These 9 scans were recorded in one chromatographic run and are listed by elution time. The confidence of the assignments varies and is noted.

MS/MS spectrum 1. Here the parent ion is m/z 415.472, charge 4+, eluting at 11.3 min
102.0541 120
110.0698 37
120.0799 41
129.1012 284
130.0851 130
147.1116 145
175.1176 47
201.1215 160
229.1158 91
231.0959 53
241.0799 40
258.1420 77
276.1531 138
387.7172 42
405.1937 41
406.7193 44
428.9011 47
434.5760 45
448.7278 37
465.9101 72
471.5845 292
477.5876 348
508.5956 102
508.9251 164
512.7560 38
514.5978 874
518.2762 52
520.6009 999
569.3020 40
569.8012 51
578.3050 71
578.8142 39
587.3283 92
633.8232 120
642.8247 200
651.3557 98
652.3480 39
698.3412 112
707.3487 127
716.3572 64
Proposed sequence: VEEQKRN[Deamidated]KQLEEK
Probability: 0.85
Other candidates: VEEQKRNKQ[Deamidated]LEEK 0.10
Same sequence; the site is what is uncertain.
Calculated monoisotopic mass: 1657.8635 Da
Backbone bonds with an ion: 9 of 12
Fragment annotation (top candidate): 102.0541 imm E | 129.1012 y1-H2O | 130.0851 y1-NH3 | 147.1116 y1 | 201.1215 a2 | 229.1158 b2 | 258.1420 y2-H2O | 276.1531 y2 | 387.7172 y6^2+ | 405.1937 y3 | 434.5760 y10^3+ | 477.5876 y11^3+ | 518.2762 y4 | 520.6009 y12^3+ | 578.8142 y9-NH3^2+ | 587.3283 y9^2+ | 651.3557 y10^2+

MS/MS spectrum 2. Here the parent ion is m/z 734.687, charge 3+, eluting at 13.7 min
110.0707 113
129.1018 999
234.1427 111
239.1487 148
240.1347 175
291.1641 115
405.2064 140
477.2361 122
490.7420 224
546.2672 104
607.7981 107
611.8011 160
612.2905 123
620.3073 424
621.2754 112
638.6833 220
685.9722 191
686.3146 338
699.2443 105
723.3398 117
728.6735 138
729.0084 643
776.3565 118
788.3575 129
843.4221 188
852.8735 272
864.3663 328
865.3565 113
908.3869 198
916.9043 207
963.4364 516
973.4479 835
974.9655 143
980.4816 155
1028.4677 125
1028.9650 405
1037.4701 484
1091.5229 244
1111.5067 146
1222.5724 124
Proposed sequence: KQIQESEHMKVENSENGSK
Probability: 0.99
Calculated monoisotopic mass: 2201.0383 Da
Backbone bonds with an ion: 15 of 18
Fragment annotation: 110.0707 imm H | 129.1018 y1-H2O | 234.1427 y2 | 239.1487 b2-H2O | 240.1347 b2-NH3 | 291.1641 y3 | 405.2064 y4 | 490.7420 b8^2+ | 546.2672 y10^2+ | 611.8011 b10-NH3^2+ | 620.3073 b10^2+ | 621.2754 y6 | 728.6735 parent-H2O^3+ | 729.0084 parent-NH3^3+ | 788.3575 y14^2+ | 843.4221 b7 | 852.8735 y15^2+ | 864.3663 y8 | 908.3869 y16-NH3^2+ | 916.9043 y16^2+ | 963.4364 y9 | 973.4479 y17^2+ | 980.4816 b8 | 1028.4677 b18^2+ | 1028.9650 y18-NH3^2+ | 1037.4701 y18^2+ | 1091.5229 y10 | 1111.5067 b9 | 1222.5724 y11

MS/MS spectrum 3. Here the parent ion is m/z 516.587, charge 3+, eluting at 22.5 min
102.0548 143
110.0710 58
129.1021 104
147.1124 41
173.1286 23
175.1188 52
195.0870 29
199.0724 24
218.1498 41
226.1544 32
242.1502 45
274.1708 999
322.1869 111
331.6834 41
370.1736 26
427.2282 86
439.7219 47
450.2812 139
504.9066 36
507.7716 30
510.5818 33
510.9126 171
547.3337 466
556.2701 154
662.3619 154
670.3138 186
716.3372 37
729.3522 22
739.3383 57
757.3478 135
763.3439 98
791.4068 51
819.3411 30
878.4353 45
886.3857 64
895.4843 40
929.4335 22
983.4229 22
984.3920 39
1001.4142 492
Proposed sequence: [Acetyl]-REVENSEDPKFR
Probability: 0.99
Calculated monoisotopic mass: 1546.7376 Da
Backbone bonds with an ion: 9 of 11
Fragment annotation: 102.0548 imm E | 175.1188 y1 | 226.1544 internal-PK | 274.1708 y4^2+ | 322.1869 y2 | 331.6834 y5^2+ | 370.1736 b6-H2O^2+ | 427.2282 b3 | 439.7219 y7^2+ | 450.2812 y3 | 510.5818 parent-H2O^3+ | 510.9126 parent-NH3^3+ | 547.3337 y4 | 556.2701 b4 | 662.3619 y5 | 670.3138 b5 | 729.3522 a6 | 739.3383 b6-H2O | 757.3478 b6 | 791.4068 y6 | 878.4353 y7 | 886.3857 b7 | 984.3920 b8-NH3 | 1001.4142 b8

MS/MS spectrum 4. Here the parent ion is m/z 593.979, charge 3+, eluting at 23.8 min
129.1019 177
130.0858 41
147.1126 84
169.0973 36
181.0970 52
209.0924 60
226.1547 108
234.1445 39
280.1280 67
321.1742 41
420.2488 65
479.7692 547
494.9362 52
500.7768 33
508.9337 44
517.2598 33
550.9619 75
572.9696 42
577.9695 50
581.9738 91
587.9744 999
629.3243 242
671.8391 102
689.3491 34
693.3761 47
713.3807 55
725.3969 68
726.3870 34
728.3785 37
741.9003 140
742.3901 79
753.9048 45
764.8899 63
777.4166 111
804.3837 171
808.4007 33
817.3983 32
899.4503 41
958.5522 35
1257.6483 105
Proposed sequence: [Acetyl]-SPAPKPSDLRPGDVSSK
Probability: 0.99
Calculated monoisotopic mass: 1778.9163 Da
Backbone bonds with an ion: 11 of 16
Fragment annotation: 129.1019 y1-H2O | 130.0858 y1-NH3 | 147.1126 y1 | 169.0973 internal-PA | 209.0924 b2-H2O | 226.1547 internal-PK | 234.1445 y2 | 280.1280 b3-H2O | 321.1742 y3 | 420.2488 y4 | 479.7692 y9^2+ | 494.9362 y14^3+ | 517.2598 y5-H2O | 550.9619 y16^3+ | 587.9744 parent-H2O^3+ | 629.3243 y12^2+ | 671.8391 b13-H2O^2+ | 689.3491 y7 | 693.3761 y13^2+ | 741.9003 y14^2+ | 764.8899 b15-H2O^2+ | 777.4166 y15^2+ | 804.3837 b8-H2O | 808.4007 b16-H2O^2+ | 817.3983 b16^2+ | 1257.6483 y12

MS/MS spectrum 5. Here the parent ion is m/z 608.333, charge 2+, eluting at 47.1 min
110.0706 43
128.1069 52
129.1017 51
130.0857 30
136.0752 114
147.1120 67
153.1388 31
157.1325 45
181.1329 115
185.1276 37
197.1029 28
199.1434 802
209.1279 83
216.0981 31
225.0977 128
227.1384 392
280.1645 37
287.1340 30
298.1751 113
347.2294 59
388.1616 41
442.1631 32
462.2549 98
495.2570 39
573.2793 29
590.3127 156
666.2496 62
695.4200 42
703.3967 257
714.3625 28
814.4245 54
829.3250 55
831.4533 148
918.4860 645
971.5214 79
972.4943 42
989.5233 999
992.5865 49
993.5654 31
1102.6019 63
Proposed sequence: [Acetyl]-ALASQLQDSLK
Probability: 0.99
Calculated monoisotopic mass: 1214.6507 Da
Backbone bonds with an ion: 9 of 10
Fragment annotation: 129.1017 y1-H2O | 130.0857 y1-NH3 | 147.1120 y1 | 157.1325 internal-LA-CO | 185.1276 internal-LA | 199.1434 a2 | 209.1279 b2-H2O | 216.0981 internal-SQ | 227.1384 b2 | 280.1645 b3-H2O | 287.1340 internal-ASQ | 298.1751 b3 | 347.2294 y3 | 462.2549 y4 | 590.3127 y5 | 703.3967 y6 | 814.4245 y7-NH3 | 831.4533 y7 | 918.4860 y8 | 971.5214 y9-H2O | 972.4943 y9-NH3 | 989.5233 y9 | 1102.6019 y10

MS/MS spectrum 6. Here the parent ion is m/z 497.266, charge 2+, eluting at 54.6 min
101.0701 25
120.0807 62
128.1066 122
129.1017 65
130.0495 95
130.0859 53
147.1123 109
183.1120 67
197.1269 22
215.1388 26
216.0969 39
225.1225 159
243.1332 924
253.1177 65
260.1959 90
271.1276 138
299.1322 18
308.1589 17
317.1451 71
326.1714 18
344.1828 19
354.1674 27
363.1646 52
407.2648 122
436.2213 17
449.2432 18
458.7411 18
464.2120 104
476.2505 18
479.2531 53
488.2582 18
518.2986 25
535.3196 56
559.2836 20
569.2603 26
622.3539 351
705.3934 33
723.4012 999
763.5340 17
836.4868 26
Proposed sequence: [Acetyl]-DLTSQFLK
Probability: 0.99
Calculated monoisotopic mass: 992.5179 Da
Backbone bonds with an ion: 7 of 7
Fragment annotation: 101.0701 imm Q | 120.0807 imm F | 129.1017 y1-H2O | 130.0495 a1 | 130.0859 y1-NH3 | 147.1123 y1 | 197.1269 internal-LT-H2O | 215.1388 internal-LT | 216.0969 internal-SQ | 243.1332 a2 | 253.1177 b2-H2O | 260.1959 y2 | 271.1276 b2 | 299.1322 internal-TSQ-H2O | 317.1451 internal-TSQ | 344.1828 a3 | 354.1674 b3-H2O | 363.1646 internal-SQF | 407.2648 y3 | 464.2120 internal-TSQF | 476.2505 internal-SQFL | 488.2582 parent-H2O^2+ | 518.2986 y4-NH3 | 535.3196 y4 | 569.2603 b5-H2O | 622.3539 y5 | 705.3934 y6-H2O | 723.4012 y6 | 836.4868 y7

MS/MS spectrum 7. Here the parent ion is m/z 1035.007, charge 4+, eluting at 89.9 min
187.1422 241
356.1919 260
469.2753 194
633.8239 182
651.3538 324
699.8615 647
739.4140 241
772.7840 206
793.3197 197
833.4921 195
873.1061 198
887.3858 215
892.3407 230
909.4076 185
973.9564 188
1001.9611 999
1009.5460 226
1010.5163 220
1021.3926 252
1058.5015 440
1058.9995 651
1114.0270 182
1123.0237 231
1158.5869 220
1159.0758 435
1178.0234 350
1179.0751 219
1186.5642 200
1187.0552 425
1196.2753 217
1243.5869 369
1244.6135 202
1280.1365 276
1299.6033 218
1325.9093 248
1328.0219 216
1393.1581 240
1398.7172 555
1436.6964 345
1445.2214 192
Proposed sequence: QNLLQAAGNVGQASGELLQQ[Deamidated]IGESDTDPHFQDALMQLAK
Probability: 0.75
Other candidates: QNLLQAAGNVGQASGELLQ[Deamidated]QIGESDTDPHFQDALMQLAK 0.15
Same sequence; the site is what is uncertain.
Fragment annotation (top candidate): 356.1919 b3 | 469.2753 b4 | 699.8615 y12^2+ | 739.4140 b7 | 1001.9611 y18^2+ | 1009.5460 b10 | 1058.5015 y19^2+ | 1058.9995 y19^2+ isotope | 1114.0270 y20-H2O^2+ | 1123.0237 y20^2+ | 1187.0552 y21^2+ | 1243.5869 y22^2+ | 1393.1581 y25^2+ | 1398.7172 y12 | 1436.6964 y26^2+

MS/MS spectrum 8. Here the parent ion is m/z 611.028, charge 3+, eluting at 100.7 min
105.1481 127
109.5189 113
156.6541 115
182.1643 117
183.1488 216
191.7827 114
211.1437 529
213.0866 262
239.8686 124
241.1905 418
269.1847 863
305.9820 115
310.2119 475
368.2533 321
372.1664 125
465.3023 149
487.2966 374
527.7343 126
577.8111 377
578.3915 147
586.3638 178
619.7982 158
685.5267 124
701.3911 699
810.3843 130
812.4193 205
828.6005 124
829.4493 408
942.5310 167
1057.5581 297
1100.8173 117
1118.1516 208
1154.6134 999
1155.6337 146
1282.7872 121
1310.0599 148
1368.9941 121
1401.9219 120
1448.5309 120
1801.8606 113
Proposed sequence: [Acetyl]-LLVPLVPDLQDVAQLR
Probability: 0.99
Calculated monoisotopic mass: 1830.0615 Da
Backbone bonds with an ion: 11 of 15
Fragment annotation: 183.1488 internal-PL-CO | 211.1437 internal-PL | 213.0866 internal-PD | 241.1905 a2 | 269.1847 b2 | 310.2119 internal-LVP | 368.2533 b3 | 465.3023 b4 | 487.2966 y4 | 577.8111 y10^2+ | 578.3915 b5 | 586.3638 y5 | 701.3911 y6 | 812.4193 y7-NH3 | 829.4493 y7 | 942.5310 y8 | 1057.5581 y9 | 1154.6134 y10

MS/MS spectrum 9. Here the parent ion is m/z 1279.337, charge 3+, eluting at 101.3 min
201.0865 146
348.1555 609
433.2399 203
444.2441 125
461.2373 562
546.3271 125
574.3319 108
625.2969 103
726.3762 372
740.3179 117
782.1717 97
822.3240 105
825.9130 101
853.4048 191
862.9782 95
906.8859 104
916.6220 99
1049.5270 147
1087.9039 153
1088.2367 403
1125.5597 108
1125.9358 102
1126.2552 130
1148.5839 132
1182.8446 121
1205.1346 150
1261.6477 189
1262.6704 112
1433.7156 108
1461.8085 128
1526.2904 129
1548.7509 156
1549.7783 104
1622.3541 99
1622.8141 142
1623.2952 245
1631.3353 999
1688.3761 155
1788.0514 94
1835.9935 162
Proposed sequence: AEFILPNGQEVDLPISYLTSVSSLIVWHPANPAEK via the M+1 peak
Probability: 0.80
Fragment annotation: 201.0865 b2 | 348.1555 b3 | 444.2441 y4 | 461.2373 b4 | 546.3271 a5 | 574.3319 b5 | 625.2969 internal-PNGQEV | 726.3762 y7 | 1049.5270 y9 | 1148.5839 y10 | 1205.1346 y22^2+ | 1261.6477 y11 | 1622.3541 y30-H2O^2+ | 1622.8141 y30-NH3^2+ | 1631.3353 y30^2+

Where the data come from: Origin (species): Homo sapiens. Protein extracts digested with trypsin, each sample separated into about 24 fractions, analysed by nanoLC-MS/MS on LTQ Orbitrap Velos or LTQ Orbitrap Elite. The digestion used trypsin. The technique used to fragment the peptides was HCD.